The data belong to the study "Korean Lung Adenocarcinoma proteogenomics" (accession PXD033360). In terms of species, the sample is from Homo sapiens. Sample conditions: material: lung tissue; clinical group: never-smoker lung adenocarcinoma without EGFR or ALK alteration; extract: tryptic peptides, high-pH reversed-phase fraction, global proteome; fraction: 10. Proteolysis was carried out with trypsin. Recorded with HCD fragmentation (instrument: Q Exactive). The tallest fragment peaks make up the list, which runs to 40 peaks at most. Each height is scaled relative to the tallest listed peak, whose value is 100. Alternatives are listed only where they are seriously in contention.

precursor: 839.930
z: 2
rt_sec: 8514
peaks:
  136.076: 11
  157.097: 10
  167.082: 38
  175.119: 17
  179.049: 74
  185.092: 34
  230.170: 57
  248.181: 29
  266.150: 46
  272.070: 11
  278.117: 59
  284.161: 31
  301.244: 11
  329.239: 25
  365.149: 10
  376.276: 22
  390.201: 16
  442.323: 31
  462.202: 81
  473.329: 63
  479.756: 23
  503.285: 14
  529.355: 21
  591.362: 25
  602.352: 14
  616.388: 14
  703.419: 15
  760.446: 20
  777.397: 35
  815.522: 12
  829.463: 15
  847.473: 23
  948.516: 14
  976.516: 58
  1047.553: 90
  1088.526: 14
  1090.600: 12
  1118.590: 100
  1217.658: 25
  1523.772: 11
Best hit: [+229.1629]-VLSSSGSEAAVPSVC[+57.0215]
Chance of being right: 99%
PTMs: a TMT 6/10/11-plex tag on the N-terminus and carbamidomethylation on C15 | Share of listed intensity explained: 74% | Source protein: Plectin (PLEC, Q15149) | Protein's organism: Homo sapiens | Neutral mass: 1677.845 Da | Specificity: one end was not made by the enzyme
Ions assigned: 1118.59 (b10); 1047.55 (b9); 462.20 (y4); 179.05 (y1); 278.12 (y2); 976.52 (b8); 230.17 (whole tag); 266.15 (int VPS-H2O); 167.08 (int PS-H2O); 185.09 (int PS); 284.16 (int VPS); 442.32 (b2); 329.24 (b1); 1217.66 (b11); 847.47 (b7); 529.36 (b3); 760.45 (b6); 703.42 (b5); 829.46 (b7-H2O); 948.52 (a8); 616.39 (b4); 1090.60 (a10); 301.24 (a1); 365.15 (y3); 157.10 (int PS-CO)